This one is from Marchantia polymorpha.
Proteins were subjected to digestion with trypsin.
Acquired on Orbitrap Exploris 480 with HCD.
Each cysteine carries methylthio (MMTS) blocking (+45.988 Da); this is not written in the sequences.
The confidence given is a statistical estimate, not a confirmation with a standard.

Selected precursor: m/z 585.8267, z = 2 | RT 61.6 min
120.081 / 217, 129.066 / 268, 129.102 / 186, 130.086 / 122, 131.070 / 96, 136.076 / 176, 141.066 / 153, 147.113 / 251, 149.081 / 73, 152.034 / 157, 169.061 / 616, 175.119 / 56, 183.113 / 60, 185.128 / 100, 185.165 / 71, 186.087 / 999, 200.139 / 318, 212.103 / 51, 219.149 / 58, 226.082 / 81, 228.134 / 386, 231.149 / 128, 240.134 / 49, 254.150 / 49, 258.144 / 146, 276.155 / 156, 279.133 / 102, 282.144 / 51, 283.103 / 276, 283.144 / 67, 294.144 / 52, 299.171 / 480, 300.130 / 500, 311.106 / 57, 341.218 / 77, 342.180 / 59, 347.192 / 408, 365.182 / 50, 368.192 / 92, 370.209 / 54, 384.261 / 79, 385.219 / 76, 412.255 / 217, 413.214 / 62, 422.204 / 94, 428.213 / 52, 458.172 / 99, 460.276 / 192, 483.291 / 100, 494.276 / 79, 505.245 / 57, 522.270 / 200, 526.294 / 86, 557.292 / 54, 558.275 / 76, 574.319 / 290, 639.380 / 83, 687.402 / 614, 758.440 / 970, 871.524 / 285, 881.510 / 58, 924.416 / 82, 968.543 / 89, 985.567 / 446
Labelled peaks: y1 +K at 147.11; y2 +E at 276.16; y3 +A at 347.19; y4 +I at 460.28; y5 +N at 574.32; y6 +L at 687.40; y7 +A at 758.44; y8 +L at 871.52; y9 +N at 985.57; b2 +GQ at 186.09; b3 +N at 300.13; b4 +L at 413.21; y1-H2O at 129.10; y1-NH3 at 130.09; y2-H2O at 258.14; y5-NH3 at 557.29; y9-NH3 at 968.54; b2-NH3 at 169.06; b3-NH3 at 283.10; a4 at 385.22; internal LA at 185.13; internal NL-CO at 200.14; internal NL at 228.13; internal NLA at 299.17; internal LNI at 341.22; internal NLAL at 412.26; internal NIAE at 428.21
Likeliest peptide: GQNLALNIAEK
Chance of being right: 99%
Molecular formula: C50H87N15O17
Calculated monoisotopic mass: 1169.6404 Da
Intensity explained: 71%
Observed mass: 1169.639 Da
Residues the ladder does not order: G1-Q2